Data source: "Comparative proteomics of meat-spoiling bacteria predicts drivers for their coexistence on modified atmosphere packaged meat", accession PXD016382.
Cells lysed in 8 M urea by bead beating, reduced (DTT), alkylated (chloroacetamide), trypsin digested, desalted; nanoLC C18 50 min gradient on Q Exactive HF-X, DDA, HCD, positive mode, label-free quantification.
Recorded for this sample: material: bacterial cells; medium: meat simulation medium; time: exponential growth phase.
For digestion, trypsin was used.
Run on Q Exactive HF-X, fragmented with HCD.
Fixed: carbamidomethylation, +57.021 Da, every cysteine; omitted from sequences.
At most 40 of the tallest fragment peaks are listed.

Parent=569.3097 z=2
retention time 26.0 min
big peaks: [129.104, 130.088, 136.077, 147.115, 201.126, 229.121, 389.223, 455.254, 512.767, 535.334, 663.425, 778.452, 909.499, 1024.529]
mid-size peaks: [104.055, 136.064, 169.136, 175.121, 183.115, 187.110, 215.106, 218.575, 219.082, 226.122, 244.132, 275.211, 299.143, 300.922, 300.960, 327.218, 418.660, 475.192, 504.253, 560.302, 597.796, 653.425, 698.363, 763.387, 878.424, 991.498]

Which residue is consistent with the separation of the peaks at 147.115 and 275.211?
The residue matching the gap of 128.096 is lysine (K), residue mass 128.095.

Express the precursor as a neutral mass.
1136.605 Da, the result of (m/z minus 1.00728) times 2.

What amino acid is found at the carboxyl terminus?
K, lysine.

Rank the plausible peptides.
IDMDKPYKK
Est. probability: 99%

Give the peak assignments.
104.055 -> imm(M); 129.104 -> y(1)-H2O; 130.088 -> y(1)-NH3; 136.077 -> imm(Y); 147.115 -> y(1); 201.126 -> a(2); 229.121 -> b(2); 244.132 -> internal DK; 275.211 -> y(2); 389.223 -> internal KPY; 455.254 -> y(7)²⁺; 475.192 -> b(4); 504.253 -> y(8)-NH3²⁺; 512.767 -> y(8)²⁺; 535.334 -> y(4); 560.302 -> parent-H2O²⁺; 663.425 -> y(5); 778.452 -> y(6); 909.499 -> y(7); 991.498 -> b(8); 1024.529 -> y(8)

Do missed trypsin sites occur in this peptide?
1, on the C-terminal side of K8.

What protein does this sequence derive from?
UvrABC system protein A (uvrA, A0AAW9JU16, Carnobacterium maltaromaticum), residues 330 to 338.

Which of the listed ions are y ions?
y1, y2, y4, y5, y6, y7 and y8.

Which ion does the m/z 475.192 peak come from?
It is b(4) at m/z 475.192: the first 4 residues (IDMD), charge 1+.